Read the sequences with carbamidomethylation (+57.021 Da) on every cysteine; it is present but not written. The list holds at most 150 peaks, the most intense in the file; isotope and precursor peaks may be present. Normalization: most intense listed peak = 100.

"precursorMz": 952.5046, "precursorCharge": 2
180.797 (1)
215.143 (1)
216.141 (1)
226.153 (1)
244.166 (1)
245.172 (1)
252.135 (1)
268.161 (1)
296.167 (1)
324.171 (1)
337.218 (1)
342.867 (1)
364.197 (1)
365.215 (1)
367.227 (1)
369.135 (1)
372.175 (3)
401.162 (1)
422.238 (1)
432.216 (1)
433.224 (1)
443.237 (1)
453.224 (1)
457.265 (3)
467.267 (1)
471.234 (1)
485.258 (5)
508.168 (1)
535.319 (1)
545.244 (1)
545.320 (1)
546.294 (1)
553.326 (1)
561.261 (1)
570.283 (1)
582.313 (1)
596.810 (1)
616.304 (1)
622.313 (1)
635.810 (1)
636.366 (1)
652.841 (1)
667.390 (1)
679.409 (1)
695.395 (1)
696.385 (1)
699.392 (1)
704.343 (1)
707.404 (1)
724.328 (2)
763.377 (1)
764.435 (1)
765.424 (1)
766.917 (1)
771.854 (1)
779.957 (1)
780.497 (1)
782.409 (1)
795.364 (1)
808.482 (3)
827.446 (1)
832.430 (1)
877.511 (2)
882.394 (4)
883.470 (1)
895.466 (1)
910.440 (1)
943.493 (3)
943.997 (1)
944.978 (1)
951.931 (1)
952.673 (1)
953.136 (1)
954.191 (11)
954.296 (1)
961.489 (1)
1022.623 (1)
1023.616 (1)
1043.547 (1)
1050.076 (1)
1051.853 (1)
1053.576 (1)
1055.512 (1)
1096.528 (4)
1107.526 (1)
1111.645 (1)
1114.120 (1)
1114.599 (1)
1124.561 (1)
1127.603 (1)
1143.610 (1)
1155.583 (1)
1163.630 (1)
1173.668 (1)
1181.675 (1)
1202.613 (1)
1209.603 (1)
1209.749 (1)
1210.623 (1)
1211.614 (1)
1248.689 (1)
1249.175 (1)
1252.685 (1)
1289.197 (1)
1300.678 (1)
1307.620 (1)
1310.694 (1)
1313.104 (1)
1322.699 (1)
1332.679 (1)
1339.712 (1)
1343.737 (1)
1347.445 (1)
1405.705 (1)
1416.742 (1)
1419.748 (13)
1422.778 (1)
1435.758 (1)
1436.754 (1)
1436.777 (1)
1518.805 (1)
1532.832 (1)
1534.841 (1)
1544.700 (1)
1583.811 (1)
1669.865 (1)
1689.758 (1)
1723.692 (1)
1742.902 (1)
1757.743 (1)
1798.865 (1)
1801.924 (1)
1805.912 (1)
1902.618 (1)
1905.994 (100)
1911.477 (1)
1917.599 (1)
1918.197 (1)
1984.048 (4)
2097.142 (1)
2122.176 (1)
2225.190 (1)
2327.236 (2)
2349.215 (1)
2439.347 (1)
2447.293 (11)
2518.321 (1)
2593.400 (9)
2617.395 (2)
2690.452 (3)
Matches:
  LEEIPLIK[hydroxyisobutyryl]SAYEEQR	40%
Observed mass: 1902.995 Da
Annotation: [(432.216, "y3"), (561.261, "y4"), (724.328, "y5"), (795.364, "y6"), (882.394, "y7"), (1096.528, "y8"), (1209.603, "y9"), (1322.699, "y10"), (1419.748, "y11"), (1532.832, "y12"), (766.917, "y12++"), (372.175, "b3"), (485.258, "b4"), (582.313, "b5"), (695.395, "b6"), (808.482, "b7"), (1022.623, "b8"), (1343.737, "b11"), (652.841, "y10-H2O++"), (1583.811, "b13-H2O"), (457.265, "a4"), (943.493, "precursor-H2O++"), (943.997, "precursor-H2O++ isotope")]

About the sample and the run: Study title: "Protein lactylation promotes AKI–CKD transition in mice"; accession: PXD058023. The biological material was derived from Mus musculus. Recorded for this sample: material: kidney. Digest: trypsin. The experiment used timsTOF Pro as its mass spectrometer. Charge deconvolution was applied to those fragments whose charge was readable.